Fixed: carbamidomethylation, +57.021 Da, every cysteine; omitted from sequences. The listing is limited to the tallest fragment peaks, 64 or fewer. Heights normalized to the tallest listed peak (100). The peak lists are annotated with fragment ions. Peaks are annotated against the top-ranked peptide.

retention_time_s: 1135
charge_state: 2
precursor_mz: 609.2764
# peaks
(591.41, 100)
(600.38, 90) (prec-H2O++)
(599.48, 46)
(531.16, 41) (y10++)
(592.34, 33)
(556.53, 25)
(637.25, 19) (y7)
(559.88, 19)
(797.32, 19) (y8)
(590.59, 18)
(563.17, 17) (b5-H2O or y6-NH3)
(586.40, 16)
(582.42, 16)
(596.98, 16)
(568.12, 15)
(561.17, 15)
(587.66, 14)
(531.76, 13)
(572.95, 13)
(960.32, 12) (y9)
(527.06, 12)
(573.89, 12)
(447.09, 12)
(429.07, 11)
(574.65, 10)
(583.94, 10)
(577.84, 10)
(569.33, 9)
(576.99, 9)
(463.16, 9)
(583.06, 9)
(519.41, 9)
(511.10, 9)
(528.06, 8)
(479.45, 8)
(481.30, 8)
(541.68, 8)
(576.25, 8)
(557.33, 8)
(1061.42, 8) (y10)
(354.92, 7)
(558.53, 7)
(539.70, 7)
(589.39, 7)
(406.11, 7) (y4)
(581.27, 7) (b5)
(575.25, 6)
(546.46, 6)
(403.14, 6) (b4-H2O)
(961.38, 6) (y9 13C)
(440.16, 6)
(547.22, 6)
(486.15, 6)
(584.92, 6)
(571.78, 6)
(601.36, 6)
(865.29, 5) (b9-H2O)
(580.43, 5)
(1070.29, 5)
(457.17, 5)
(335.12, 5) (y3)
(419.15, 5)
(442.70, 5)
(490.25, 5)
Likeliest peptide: GVTYCGSSATSK (confidence 99%)
Modifications: only the fixed ones; Chemical formula: C49H80N14O20S; Calculated mass: 1216.5394 Da; Share of listed intensity explained: 27%; Bond coverage: 6 of 11; Observed mass: 1216.538 Da; Order not shown by the fragments: G1-V2, G6-S8, T10-K12

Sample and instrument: The digestion used trypsin. Fragmented using CID. Fragments were measured at unit resolution, so match them within 0.5 m/z.